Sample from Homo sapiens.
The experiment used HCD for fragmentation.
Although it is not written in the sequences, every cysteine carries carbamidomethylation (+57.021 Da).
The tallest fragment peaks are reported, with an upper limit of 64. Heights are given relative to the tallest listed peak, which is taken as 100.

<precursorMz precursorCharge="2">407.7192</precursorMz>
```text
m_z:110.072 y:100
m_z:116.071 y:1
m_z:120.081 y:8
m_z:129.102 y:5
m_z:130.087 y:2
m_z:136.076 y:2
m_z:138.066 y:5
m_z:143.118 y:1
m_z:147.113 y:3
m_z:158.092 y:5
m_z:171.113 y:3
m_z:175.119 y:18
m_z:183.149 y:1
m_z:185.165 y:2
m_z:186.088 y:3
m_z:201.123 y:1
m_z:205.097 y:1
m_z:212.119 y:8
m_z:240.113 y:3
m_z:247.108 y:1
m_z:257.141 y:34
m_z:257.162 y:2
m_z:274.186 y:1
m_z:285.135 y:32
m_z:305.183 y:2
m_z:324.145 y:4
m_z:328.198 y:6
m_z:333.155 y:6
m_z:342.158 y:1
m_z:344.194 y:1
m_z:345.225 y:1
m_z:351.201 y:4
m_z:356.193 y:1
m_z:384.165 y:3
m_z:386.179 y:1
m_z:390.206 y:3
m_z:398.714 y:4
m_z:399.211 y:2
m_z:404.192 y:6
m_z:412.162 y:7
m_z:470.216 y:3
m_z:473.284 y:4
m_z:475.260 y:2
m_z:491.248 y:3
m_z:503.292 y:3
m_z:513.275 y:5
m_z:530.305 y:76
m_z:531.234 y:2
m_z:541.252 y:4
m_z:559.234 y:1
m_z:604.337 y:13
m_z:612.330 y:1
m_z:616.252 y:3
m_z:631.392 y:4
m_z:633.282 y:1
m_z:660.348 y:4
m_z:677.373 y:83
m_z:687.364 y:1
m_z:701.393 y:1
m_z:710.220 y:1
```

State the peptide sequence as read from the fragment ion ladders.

With a charge of 2+, the precursor at m/z 407.7192 amounts to 813.424 Da as a neutral molecule.

Start at 19.018 (water plus a proton) and follow the y series from the C-terminus:
y1 175.119: +156.101 = R
y2 274.186: +99.067 = V
y3 345.225: +71.039 = A
y4 473.284: +128.059 = Q
y5 530.305: +57.021 = G
y6 677.373: +147.068 = F
Last y ion to whole peptide (MH+): 137.06 = H

The b series is read from the N-terminus and starts from a proton (1.007):
b2 285.135: +284.128 = perhaps F + H (order unknown)
b3 342.158: +57.023 = G
b4 470.216: +128.058 = Q
b5 541.252: +71.036 = A
Final b -> MH+ less water: 255.17 = perhaps R + V (order unknown)

Match: HFGQAVR, calculated mass 813.425 Da.

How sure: 0.99
Peak assignments: 110.072 = imm H | 677.373 = y(6) | 530.305 = y(5) | 257.141 = a(2) | 285.135 = b(2) | 175.119 = y(1) | 120.081 = imm F | 404.192 = int. FGQA | 333.155 = int. FGQ | 328.198 = y(3)-NH3 | 158.092 = y(1)-NH3 | 513.275 = y(5)-NH3 | 398.714 = prec-H2O 2+ | 473.284 = y(4) | 541.252 = b(5) | 324.145 = b(3)-H2O | 660.348 = y(6)-NH3 | 186.088 = int. GQ | 470.216 = b(4) | 171.113 = int. AV | 399.211 = prec-NH3 2+ | 257.162 = y(2)-NH3 | 345.225 = y(3) | 356.193 = int. GQAV | 342.158 = b(3) | 143.118 = int. AV-CO | 205.097 = int. FG | 274.186 = y(2)